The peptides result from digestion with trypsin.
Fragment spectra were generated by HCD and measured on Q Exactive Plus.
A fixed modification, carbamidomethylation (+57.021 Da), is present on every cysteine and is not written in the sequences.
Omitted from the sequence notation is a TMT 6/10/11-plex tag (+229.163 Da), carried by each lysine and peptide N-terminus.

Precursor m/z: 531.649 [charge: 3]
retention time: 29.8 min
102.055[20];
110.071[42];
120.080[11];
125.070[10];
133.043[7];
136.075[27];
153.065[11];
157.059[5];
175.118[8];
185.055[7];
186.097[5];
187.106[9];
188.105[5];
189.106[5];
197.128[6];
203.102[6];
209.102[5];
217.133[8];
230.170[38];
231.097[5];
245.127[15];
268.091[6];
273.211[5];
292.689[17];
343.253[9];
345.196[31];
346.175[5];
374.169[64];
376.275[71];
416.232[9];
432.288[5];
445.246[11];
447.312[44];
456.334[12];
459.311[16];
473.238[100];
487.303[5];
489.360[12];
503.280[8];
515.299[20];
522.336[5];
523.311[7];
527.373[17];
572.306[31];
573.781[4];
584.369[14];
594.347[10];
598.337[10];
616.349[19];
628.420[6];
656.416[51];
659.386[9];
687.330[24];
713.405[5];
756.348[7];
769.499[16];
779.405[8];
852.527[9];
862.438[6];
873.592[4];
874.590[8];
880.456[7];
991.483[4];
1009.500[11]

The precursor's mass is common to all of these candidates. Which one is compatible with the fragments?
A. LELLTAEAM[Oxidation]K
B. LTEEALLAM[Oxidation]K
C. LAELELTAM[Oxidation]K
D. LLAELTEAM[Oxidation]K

Answer: D (LLAELTEAM[Oxidation]K).

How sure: 99%
Identified fragments:
102.055  imm(E)
230.170  tag ion
343.253  b1+
376.275  y1+
456.334  b2+
459.311  y2-CH4SO+
523.311  y2+
527.373  b3+
594.347  y3+
628.420  a4+
656.416  b4+
659.386  y4-CH4SO+
769.499  b5+
Likely interfering peptide: DAVTYTEHAK, charge 3, m/z 531.63; its peaks: b2+ 416.232, y2+ 447.312, b3+ 515.299, y3+ 584.369, b4+ 616.349, b6+ 880.456, b7+ 1009.500